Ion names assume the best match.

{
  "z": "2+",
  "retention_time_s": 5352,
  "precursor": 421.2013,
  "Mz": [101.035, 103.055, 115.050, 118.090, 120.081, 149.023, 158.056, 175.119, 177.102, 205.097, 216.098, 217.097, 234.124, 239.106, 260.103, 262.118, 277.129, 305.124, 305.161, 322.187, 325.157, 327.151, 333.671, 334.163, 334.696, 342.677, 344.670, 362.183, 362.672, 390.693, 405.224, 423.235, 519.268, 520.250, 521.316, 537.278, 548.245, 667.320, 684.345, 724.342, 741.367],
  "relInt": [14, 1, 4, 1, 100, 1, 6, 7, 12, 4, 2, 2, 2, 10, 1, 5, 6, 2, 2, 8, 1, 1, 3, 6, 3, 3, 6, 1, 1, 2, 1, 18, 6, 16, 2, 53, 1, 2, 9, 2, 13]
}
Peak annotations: b1 101.035, imm F 120.081, b2 158.056, y1 175.119, int(GF-CO) 177.102, int(GF) 205.097, int(NT) 216.098, int(FN-CO) 234.124, int(FN) 262.118, a3 277.129, b3 305.124, y2-NH3 305.161, y2 322.187, y5-H2O++ 333.671, y5-NH3++ 334.163, y5++ 342.677, y6-H2O++ 362.183, y6-NH3++ 362.672, y3-H2O 405.224, y3 423.235, y4-H2O 519.268, y4-NH3 520.250, y4 537.278, y5-NH3 667.320, y5 684.345, y6-NH3 724.342, y6 741.367
Candidates, best first:
#1 (carb)-GGFNTFR (prob. 99%)
Modified residues: carbamylation on the N-terminus
Formula: C37H52N12O11
Monoisotopic mass: 840.3879 Da
Error: +0.2 ppm
Explained intensity: 90%
Bond coverage: 6 of 6
Protein match: Probable ATP-dependent RNA helicase DDX5 (DDX5, P17844)
Protein positions: 503-509
Protein's organism: Homo sapiens
Neutral mass: 840.388 Da
Residues the ladder does not order: none

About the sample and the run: This one is from Homo sapiens. Peptides were generated by digestion with trypsin. Peptide fragmentation: HCD.